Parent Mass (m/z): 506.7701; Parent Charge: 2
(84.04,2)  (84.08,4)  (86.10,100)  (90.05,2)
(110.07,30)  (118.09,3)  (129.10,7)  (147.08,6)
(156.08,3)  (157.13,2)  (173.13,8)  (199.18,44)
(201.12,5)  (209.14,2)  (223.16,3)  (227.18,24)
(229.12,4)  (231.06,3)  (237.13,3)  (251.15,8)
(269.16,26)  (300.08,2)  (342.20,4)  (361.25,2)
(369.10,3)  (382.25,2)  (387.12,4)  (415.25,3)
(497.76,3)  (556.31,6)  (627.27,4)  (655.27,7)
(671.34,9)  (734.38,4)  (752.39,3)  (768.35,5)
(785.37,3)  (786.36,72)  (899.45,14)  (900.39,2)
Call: LLDDSSLHL
Conf.: 0.99
Monoisotopic mass: 1011.5237 Da; Intensity explained: 83%; Cleavages seen: 6 of 8; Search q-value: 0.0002; From protein: Lethal(2) giant larvae protein homolog 1 (LLGL1, Q15334); Order not shown by the fragments: H8-L9
Peak identities:
(84.04,2)(unassigned)  (84.08,4)(unassigned)  (86.10,100)(Imm-L/I)  (90.05,2)(unassigned)
(110.07,30)(Imm-H)  (118.09,3)(unassigned)  (129.10,7)(unassigned)  (147.08,6)(unassigned)
(156.08,3)(unassigned)  (157.13,2)(unassigned)  (173.13,8)(internal SL-CO)  (199.18,44)(a(2))
(201.12,5)(internal SL)  (209.14,2)(unassigned)  (223.16,3)(unassigned)  (227.18,24)(b(2))
(229.12,4)(internal LD)  (231.06,3)(internal DD)  (237.13,3)(unassigned)  (251.15,8)(y(2)-H2O)
(269.16,26)(y(2))  (300.08,2)(unassigned)  (342.20,4)(b(3))  (361.25,2)(unassigned)
(369.10,3)(unassigned)  (382.25,2)(y(3))  (387.12,4)(unassigned)  (415.25,3)(unassigned)
(497.76,3)(parent-H2O(2+))  (556.31,6)(y(5))  (627.27,4)(unassigned)  (655.27,7)(unassigned)
(671.34,9)(y(6))  (734.38,4)(unassigned)  (752.39,3)(unassigned)  (768.35,5)(y(7)-H2O)
(785.37,3)(unassigned)  (786.36,72)(y(7))  (899.45,14)(y(8))  (900.39,2)(unassigned)

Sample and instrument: The material is from Homo sapiens. Sample details: run type: fraction series; strain: SK-N-MC expressing HLA-A*02:01; material: cells; health: Ewing sarcoma; treatment: interferon gamma; dose: 100 IU/mL; time: 24 h; extract: HLA class I peptides (bb7.2 immunoprecipitation); fraction: 3. No protease digestion was performed before the peptides were measured. For these measurements the instrument was Orbitrap Fusion and fragmentation was done by HCD.